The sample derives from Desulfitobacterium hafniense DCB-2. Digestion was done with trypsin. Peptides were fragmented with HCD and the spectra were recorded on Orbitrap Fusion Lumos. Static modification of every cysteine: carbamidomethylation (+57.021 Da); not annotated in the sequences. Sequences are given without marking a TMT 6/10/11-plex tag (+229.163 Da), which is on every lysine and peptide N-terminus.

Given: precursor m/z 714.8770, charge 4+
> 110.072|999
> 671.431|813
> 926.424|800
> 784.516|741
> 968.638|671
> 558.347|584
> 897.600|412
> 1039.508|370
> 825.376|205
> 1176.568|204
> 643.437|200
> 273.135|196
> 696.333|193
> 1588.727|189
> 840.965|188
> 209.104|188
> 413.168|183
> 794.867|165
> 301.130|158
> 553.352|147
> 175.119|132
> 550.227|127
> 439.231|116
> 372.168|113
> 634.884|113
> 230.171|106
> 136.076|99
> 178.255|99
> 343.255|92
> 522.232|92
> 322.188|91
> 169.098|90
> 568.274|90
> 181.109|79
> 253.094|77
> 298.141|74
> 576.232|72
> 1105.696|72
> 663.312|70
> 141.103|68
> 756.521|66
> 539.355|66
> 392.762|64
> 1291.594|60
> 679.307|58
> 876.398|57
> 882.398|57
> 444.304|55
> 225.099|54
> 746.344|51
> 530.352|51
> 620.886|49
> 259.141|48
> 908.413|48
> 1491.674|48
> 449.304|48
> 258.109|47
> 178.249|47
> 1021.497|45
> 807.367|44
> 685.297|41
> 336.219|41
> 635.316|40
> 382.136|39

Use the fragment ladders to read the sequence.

For the precursor at m/z 714.8770 in charge state 4+, the neutral mass is 2855.479 Da.

y-ion series, C-terminus onward, starting at 19.018 (water plus a proton):
y1 175.119: +156.101 = R
y3 439.231: +264.112 = a gap that may be T + Y (this step gives no order)
y4 568.274: +129.043 = E
y5 696.333: +128.059 = Q
y6 825.376: +129.043 = E
y7 926.424: +101.048 = T
y8 1039.508: +113.084 = L/I
y9 1176.568: +137.060 = H
y10 1291.594: +115.026 = D
y12 1491.674: +200.080 = a gap that may be A + E (this step gives no order)
y13 1588.727: +97.053 = P
From the final y ion to the full peptide (MH+): 1267.76 = a gap (residues unknown)

The b ladder begins at 1.007 (a proton) and is read from the N-terminus:
b1 343.255: +342.248 = L/I with the terminal +229.16
b2 444.304: +101.049 = T
b3 558.347: +114.043 = N
b4 671.431: +113.084 = L/I
b5 784.516: +113.085 = L/I
b6 897.600: +113.084 = L/I
b7 968.638: +71.038 = A
b8 1105.696: +137.058 = H

b 1105.696 plus y 1588.727 differs from the neutral mass plus two protons by 163.07 = Y

Result: LTNLLLAHYP<200.080>DHLTEQE<264.112>R, incomplete where a mass is shown. I and L are not distinguished.

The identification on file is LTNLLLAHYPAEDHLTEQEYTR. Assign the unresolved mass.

- AE: calculated 200.080, observed 200.080
- YT: calculated 264.111, observed 264.112
The whole peptide comes to 2855.466 Da, against 2855.479 measured.

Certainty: 0.99
Annotation: immonium H = 110.072 | b4 = 671.431 | y7 = 926.424 | b5 = 784.516 | b7 = 968.638 | b3 = 558.347 | b6 = 897.600 | y8 = 1039.508 | y6 = 825.376 | y9 = 1176.568 | a4 = 643.437 | HY-CO internal = 273.135 | y5 = 696.333 | y13 = 1588.727 | b13++ = 840.965 | AH internal = 209.104 | PAED internal = 413.168 | y13++ = 794.867 | HY internal = 301.130 | b8++ = 553.352 | y1 = 175.119 | PAEDH internal = 550.227 | y3 = 439.231 | AHY internal = 372.168 | b9++ = 634.884 | intact tag = 230.171 | immonium Y = 136.076 | b1 = 343.255 | LAH internal = 322.188 | PA internal = 169.098 | y4 = 568.274 | AH-CO internal = 181.109 | DH internal = 253.094 | PAE internal = 298.141 | b8 = 1105.696 | PAEDHL internal = 663.312 | PA-CO internal = 141.103 | a5 = 756.521 | y10 = 1291.594 | y5-NH3 = 679.307 | y14++ = 876.398 | b2 = 444.304 | DH-CO internal = 225.099 | y12++ = 746.344 | a3 = 530.352 | y2-NH3 = 259.141 | y7-H2O = 908.413 | y12 = 1491.674 | EQ internal = 258.109 | y8-H2O = 1021.497 | y6-H2O = 807.367 | EDH internal = 382.136